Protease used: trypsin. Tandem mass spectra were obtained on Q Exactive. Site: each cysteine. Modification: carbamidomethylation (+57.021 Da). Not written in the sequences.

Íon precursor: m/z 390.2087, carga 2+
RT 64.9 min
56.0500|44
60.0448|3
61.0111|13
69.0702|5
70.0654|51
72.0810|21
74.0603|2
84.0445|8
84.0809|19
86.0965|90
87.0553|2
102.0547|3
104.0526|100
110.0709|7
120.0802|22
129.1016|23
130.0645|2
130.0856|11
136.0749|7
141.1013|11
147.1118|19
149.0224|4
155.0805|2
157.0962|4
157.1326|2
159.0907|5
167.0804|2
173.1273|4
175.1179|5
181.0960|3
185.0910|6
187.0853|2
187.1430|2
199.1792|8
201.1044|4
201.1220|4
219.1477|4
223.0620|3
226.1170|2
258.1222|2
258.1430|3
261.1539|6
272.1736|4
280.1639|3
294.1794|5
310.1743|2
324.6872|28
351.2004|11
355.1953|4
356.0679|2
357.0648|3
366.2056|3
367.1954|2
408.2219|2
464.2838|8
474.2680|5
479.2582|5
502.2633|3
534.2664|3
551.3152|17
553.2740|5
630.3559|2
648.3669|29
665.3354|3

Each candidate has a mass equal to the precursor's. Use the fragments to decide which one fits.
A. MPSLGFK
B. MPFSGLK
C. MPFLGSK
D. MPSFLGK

(A)

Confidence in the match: 99%
Identified fragments:
- 147.1118: y1
- 294.1794: y2
- 351.2004: y3
- 464.2838: y4
- 551.3152: y5
- 648.3669: y6
- 324.6872: y6 2+
- 129.1016: y1-H2O
- 130.0856: y1-NH3
- 630.3559: y6-H2O
- 201.1044: a2
- 157.0962: PS-CO internal
- 167.0804: PS-H2O internal
- 173.1273: SL-CO internal
- 185.0910: PS internal
- 201.1220: SL internal
- 258.1430: SLG internal
- 355.1953: PSLG internal
- 502.2633: PSLGF internal
- 60.0448: immonium S
- 70.0654: immonium P
- 84.0809: immonium K-NH3
- 86.0965: immonium L/I
- 104.0526: immonium M
- 120.0802: immonium F